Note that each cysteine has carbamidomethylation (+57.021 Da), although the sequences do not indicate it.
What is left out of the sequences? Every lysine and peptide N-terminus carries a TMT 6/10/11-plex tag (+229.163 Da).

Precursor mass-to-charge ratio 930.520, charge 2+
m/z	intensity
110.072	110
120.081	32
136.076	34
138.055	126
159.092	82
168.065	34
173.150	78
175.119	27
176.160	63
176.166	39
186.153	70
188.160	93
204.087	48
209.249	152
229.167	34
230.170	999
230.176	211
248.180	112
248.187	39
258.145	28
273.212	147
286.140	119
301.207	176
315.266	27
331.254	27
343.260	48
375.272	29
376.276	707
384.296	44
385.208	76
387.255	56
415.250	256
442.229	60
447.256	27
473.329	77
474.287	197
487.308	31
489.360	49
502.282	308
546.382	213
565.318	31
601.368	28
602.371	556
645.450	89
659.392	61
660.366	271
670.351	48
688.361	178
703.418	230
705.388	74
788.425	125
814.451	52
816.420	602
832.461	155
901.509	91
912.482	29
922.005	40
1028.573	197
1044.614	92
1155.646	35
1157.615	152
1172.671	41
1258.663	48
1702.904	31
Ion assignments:
mz,ion
376.28,y1
602.37,y3
703.42,y4
832.46,y5
1044.61,y7
1172.67,y8
301.21,b1
415.25,b2
502.28,b3
688.36,b4
816.42,b5
1028.57,b7
1157.62,b8
1258.66,b9
487.31,y2-H2O
814.45,y5-H2O
1155.65,y8-NH3
670.35,b4-H2O
912.48,b6-NH3
273.21,a1
387.26,a2
474.29,a3
660.37,a4
788.43,a5
922.01,p-NH3^2
159.09,W immonium
230.17,tag ion
Proposed sequence: ANSWQLVETPEK
Assignment confidence: 0.99
Other candidates: none
Modified residues: only the fixed ones
Chemical formula: C78[13C]8H136N18[15N]2O25
Theoretical neutral mass: 1859.0195 Da
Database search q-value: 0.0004
Protein: Disks large-associated protein 4 (DLGAP4, Q9Y2H0)
Location: 907-918
Protein's organism: Homo sapiens
Measured neutral mass: 1859.025 Da
Residues the ladder does not order: L6-V7, P10-E11

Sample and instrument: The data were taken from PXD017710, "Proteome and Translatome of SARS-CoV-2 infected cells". organism=Homo sapiens. The sample: run type: fraction series; material: cells; fraction: 5. The digestion used trypsin. Precursors were fragmented using HCD; instrument: Q Exactive HF.